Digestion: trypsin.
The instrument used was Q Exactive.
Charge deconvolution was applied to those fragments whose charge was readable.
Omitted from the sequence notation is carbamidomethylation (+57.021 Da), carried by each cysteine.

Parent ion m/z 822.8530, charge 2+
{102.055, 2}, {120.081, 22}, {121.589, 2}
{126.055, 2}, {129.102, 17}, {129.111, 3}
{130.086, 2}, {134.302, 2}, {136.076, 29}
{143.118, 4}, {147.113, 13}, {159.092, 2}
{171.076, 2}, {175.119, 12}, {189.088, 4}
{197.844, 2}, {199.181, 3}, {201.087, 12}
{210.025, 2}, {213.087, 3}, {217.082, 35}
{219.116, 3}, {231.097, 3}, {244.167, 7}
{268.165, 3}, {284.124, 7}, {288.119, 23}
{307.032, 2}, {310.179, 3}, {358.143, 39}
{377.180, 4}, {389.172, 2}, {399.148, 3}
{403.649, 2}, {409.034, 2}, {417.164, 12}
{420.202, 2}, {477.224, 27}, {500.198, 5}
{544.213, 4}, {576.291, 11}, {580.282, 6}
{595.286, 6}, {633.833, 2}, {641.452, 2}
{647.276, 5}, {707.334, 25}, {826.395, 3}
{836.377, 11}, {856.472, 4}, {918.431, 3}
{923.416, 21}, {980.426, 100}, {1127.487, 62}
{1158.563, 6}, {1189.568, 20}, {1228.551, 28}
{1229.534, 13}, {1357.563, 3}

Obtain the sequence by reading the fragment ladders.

For the precursor at m/z 822.8530 in charge state 2+, the neutral mass is 1643.691 Da.

y series, C-terminal residue first, counted from water plus a proton (19.018):
y1 175.119: +156.101 = R
y3 420.202: +245.083 = possibly M + N
y4 477.224: +57.022 = G
y5 576.291: +99.067 = V
y6 707.334: +131.043 = M
y7 836.377: +129.043 = E
y8 923.416: +87.039 = S
y9 980.426: +57.010 = G
y10 1127.487: +147.061 = F
y11 1228.551: +101.064 = T
From: last y ion; to: whole peptide (MH+); difference: 416.15 = an unread stretch

b series, read from the N-terminus, beginning at a proton (1.007):
b2 217.082: +216.075 = possibly D + T, or E + S
b3 288.119: +71.037 = A
b4 417.164: +129.045 = E

Putting the steps together: (216.075 Da)AETFGSEMVG(245.083 Da)R. This is not a full sequence.

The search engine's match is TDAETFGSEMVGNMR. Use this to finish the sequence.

216.075 Da is TD, whose residues add up to 216.075.
245.083 Da is NM, whose residues add up to 245.083.
Total: 1643.692 Da calculated, 1643.691 Da from the precursor.

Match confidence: 99%
Peak annotations:
175.12	y1
420.20	y3
477.22	y4
576.29	y5
707.33	y6
836.38	y7
923.42	y8
980.43	y9
1127.49	y10
1228.55	y11
217.08	b2
288.12	b3
417.16	b4
399.15	b4-18
500.20	b5-18
647.28	b6-18
189.09	a2
201.09	AE internal
213.09	ET-18 internal
231.10	ET internal
102.06	imm E
120.08	imm F